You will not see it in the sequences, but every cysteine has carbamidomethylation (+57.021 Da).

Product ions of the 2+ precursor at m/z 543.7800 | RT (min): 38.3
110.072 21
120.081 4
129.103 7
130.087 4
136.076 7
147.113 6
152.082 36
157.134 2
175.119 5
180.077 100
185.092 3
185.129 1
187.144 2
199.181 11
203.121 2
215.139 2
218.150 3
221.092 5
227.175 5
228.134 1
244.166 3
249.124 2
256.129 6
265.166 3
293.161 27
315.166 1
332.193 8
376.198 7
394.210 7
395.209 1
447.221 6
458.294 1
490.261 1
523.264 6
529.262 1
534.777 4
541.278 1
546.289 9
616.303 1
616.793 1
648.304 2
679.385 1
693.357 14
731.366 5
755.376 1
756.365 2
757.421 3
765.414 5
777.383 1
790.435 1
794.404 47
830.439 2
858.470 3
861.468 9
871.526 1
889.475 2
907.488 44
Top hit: [Acetyl]-HITFVDNAK
Estimated confidence: 99%
Lower-ranked matches: none
PTMs: acetylation on the N-terminus
Chemical formula: C49H75N13O15
Monoisotopic mass: 1085.5506 Da
Mass error: -4.7 ppm
Bonds covered: 8 of 8
Source protein: Ubiquitin-like modifier-activating enzyme ATG7 (ATG7, O95352)
Residues: 381-389
Observed mass: 1085.545 Da
Order not shown by the fragments: none
Fragment annotation:
y1: 147.11
y2: 218.15
y3: 332.19
y4: 447.22
y5: 546.29
y6: 693.36
y7: 794.40
y8: 907.49
b1: 180.08
b2: 293.16
b3: 394.21
b4: 541.28
b6: 755.38
y1-H2O: 129.10
y1-NH3: 130.09
y3-NH3: 315.17
y5-NH3: 529.26
y7-NH3: 777.38
y8-H2O: 889.48
b3-H2O: 376.20
b4-H2O: 523.26
a1: 152.08
a2: 265.17
prec-H2O^2: 534.78
IT-CO internal: 187.14
IT internal: 215.14
TF internal: 249.12
imm(H): 110.07
imm(F): 120.08

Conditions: Sample source (organism): Homo sapiens. Digestion: trypsin. For these spectra the fragmentation method was HCD.